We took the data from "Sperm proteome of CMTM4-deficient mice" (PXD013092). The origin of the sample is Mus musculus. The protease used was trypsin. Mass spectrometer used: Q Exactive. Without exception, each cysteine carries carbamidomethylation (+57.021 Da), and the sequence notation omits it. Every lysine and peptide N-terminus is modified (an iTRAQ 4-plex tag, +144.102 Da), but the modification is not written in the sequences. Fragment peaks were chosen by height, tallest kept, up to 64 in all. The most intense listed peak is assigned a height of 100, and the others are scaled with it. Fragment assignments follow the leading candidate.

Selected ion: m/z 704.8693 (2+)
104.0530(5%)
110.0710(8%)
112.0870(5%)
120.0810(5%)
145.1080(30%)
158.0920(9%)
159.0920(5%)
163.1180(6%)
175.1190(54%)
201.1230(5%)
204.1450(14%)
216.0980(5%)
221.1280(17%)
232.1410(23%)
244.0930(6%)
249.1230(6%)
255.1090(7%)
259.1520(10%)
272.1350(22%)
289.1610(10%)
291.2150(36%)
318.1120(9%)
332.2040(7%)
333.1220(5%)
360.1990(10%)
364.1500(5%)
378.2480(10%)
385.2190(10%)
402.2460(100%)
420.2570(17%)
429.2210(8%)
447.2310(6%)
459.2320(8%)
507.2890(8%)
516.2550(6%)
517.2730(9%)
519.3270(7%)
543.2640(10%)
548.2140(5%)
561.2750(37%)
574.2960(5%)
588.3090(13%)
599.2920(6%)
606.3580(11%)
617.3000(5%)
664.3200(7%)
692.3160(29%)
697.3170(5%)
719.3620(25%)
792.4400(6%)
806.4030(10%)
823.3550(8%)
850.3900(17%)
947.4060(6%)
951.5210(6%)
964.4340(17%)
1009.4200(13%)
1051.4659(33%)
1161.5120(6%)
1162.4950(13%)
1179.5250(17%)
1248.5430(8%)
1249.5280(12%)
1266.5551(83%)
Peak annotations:
291.2150: y1+
420.2570: y2+
519.3270: y3+
606.3580: y4+
792.4400: y5+
259.1520: b1+
459.2320: b3+
516.2550: b4+
617.3000: b5+
402.2460: y2-H2O+
599.2920: b5-H2O+
159.0920: immonium W
145.1080: cleaved tag
Interpretation: NAEGTWSVEK (0.99)
Modified residues: only the fixed ones; Chemical formula: C56[13C]6H97N15[15N]2O20; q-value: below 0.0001; Source protein: Methanethiol oxidase (Selenbp1, P17563); Residues: 280-289; Organism: Mus musculus; Residues the ladder does not order: A2-E3